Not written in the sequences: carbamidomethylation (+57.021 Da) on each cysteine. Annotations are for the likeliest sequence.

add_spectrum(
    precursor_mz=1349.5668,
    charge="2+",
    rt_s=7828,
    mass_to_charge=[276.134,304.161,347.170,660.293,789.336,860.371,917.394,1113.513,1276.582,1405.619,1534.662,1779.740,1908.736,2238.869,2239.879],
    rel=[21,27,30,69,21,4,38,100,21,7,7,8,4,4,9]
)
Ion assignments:
y2 304.161
y6 660.293
y7 789.336
y8 860.371
y9 917.394
y11 1113.513
y12 1276.582
y13 1405.619
y14 1534.662
y20 2238.869
b2 276.134
b3 347.170
y20 M+1 2239.879
Candidates, best first:
  FQALSDEEDEEEYPVGAEPSGDER (0.99)
Formula: C113H164N28O49
Monoisotopic mass: 2697.1202 Da
Intensity explained: 97%
Backbone bonds with an ion: 12 of 23
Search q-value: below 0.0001
Protein: Uncharacterized protein (PP_5576, A0A140FWC7)
Protein positions: 78-101

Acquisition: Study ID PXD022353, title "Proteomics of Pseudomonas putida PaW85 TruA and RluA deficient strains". Sample organism: Pseudomonas putida KT2440. Sample details: strain: PaW85 (KT2440 isogenic); material: whole cells; genotype: wild type; medium: M9 glucose + casamino acids; time: mid-log phase. Proteins were proteolysed with trypsin. Tandem mass spectra were obtained on LTQ Orbitrap XL.